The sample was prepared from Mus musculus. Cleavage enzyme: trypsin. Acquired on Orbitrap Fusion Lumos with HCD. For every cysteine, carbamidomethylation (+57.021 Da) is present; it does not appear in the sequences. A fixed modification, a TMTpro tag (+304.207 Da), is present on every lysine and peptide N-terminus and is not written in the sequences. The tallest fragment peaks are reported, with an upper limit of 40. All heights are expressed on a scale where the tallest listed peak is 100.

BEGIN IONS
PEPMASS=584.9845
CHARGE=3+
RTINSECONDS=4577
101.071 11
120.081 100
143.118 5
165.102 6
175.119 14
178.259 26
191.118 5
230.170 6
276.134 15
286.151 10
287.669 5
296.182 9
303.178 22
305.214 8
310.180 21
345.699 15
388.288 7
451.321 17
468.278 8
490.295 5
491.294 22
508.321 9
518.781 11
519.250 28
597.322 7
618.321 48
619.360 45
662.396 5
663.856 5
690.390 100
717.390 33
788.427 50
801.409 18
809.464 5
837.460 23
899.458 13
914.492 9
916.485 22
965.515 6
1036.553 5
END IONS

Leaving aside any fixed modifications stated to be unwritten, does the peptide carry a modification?
No, none.

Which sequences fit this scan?
  WQAFQAVVSEQR	99%

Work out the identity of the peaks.
y1 at 175.119 | y2 at 303.178 | y4 at 519.250 | y5 at 618.321 | y6 at 717.390 | y7 at 788.427 | y8 at 916.485 | b1 at 491.294 | b3 at 690.390 | b4 at 837.460 | b5 at 965.515 | b6 at 1036.553 | y2-17 at 286.151 | y8-17 at 899.458 | a3 at 662.396 | a4 at 809.464 | int(FQ) at 276.134 | immonium Q at 101.071 | immonium F at 120.081 | cleaved tag at 305.214

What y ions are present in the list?
y1, y2, y4, y5, y6, y7 and y8.

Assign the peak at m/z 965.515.
At m/z 965.515 the ion is b5, which denotes the first 5 residues (WQAFQ), charge 1+.

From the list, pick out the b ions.
b1, b3, b4, b5 and b6.

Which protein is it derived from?
Spectrin beta chain, erythrocytic (Sptb, P15508), residues 928 to 939.